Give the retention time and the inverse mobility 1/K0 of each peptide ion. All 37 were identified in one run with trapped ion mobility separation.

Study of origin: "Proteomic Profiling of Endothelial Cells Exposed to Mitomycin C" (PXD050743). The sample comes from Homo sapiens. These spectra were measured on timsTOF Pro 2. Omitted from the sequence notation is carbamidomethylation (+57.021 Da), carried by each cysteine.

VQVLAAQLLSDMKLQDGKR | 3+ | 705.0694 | 49.3 min | 0.920
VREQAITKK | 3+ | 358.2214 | 5.6 min | 0.651
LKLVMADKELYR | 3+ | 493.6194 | 26.4 min | 0.780
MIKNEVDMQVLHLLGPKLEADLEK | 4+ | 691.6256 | 53.4 min | 0.922
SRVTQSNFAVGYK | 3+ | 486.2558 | 16.1 min | 0.729
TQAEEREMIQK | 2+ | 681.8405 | 8.5 min | 0.956
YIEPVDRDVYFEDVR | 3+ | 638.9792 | 34.3 min | 0.849
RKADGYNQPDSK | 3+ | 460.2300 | 5.4 min | 0.753
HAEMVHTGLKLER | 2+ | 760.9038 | 13.7 min | 1.049
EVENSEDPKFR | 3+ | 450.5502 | 9.7 min | 0.779
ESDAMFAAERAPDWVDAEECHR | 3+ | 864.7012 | 35.3 min | 1.037
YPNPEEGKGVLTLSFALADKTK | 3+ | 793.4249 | 46.1 min | 1.031
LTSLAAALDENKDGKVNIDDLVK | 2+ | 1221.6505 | 46.0 min | 1.332
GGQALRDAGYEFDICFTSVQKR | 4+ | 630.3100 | 40.4 min | 0.873
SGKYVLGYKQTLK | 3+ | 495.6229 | 15.0 min | 0.830
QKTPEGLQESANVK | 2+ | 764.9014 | 10.7 min | 1.003
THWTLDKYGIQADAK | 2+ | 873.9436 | 24.9 min | 1.124
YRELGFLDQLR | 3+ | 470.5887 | 40.9 min | 0.735
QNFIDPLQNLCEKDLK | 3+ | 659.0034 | 45.2 min | 0.877
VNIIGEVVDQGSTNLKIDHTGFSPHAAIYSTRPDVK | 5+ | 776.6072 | 47.9 min | 0.999
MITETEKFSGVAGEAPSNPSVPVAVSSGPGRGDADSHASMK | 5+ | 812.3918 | 31.3 min | 1.028
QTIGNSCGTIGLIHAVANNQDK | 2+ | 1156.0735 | 33.6 min | 1.231
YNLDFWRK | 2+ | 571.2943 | 33.8 min | 0.880
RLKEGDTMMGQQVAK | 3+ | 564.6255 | 10.9 min | 0.832
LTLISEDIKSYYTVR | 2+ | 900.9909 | 42.7 min | 1.129
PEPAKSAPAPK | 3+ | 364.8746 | 6.5 min | 0.737
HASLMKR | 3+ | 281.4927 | 5.6 min | 0.649
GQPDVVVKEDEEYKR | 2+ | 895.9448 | 12.2 min | 1.120
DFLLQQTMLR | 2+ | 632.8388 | 48.3 min | 0.916
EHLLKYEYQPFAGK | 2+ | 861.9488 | 25.6 min | 1.077
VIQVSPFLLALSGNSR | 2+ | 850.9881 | 59.6 min | 1.158
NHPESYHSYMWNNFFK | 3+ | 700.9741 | 39.1 min | 0.922
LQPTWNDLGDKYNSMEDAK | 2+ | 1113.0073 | 31.7 min | 1.193
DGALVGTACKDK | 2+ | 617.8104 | 9.1 min | 0.933
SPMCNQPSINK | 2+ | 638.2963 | 11.1 min | 0.905
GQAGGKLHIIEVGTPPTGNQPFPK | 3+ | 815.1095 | 33.2 min | 0.950
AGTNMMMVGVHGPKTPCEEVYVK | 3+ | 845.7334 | 30.1 min | 1.020